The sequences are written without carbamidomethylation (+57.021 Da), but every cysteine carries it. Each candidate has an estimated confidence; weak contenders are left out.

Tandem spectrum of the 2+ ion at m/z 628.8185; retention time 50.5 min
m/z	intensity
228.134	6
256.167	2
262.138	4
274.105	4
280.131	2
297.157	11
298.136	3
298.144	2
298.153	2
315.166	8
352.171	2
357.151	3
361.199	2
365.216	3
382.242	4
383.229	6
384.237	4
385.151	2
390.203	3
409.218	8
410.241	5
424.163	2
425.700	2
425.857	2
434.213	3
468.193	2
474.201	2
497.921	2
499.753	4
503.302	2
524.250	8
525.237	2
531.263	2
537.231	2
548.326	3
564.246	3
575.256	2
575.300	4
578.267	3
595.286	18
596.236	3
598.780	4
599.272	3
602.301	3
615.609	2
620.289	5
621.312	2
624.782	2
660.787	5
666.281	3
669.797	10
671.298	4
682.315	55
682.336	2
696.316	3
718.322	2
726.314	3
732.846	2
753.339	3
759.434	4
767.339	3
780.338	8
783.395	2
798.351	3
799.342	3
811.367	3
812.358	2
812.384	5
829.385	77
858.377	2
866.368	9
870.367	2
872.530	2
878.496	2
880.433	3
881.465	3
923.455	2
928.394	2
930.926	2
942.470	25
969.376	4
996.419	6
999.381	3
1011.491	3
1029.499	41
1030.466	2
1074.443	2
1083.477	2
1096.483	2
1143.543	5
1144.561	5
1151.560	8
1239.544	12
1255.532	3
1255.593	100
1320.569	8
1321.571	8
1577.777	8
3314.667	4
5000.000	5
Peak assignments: 228.134 b2, 274.105 internal SAD, 297.157 b3-H2O, 298.136 b3-NH3, 298.144 y5 2+, 315.166 b3, 409.218 y3, 410.241 b4-H2O, 524.250 y4, 595.286 y5, 682.315 y6, 811.367 y7-H2O, 812.358 y7-NH3, 829.385 y7, 942.470 y8, 1011.491 y9-H2O, 1029.499 y9, 1143.543 y10
Peptide candidates:
* LNSLFSADAYR, probability 0.99
Modified residues: none
Chemical formula: C56H85N15O18
Source protein: BRO1 domain-containing protein (EDS130_LOCUS3707, A0A813RCR8)
Position in protein: 364-374
Measured neutral mass: 1255.622 Da
Order not fixed by the main ion series: A9-R11

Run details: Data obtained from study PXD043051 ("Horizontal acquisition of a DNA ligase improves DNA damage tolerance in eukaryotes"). The sample originates from Adineta vaga. Recorded for this sample: material: whole animal soluble protein extract. Digestion enzyme: trypsin. Instrument for these spectra: timsTOF Pro.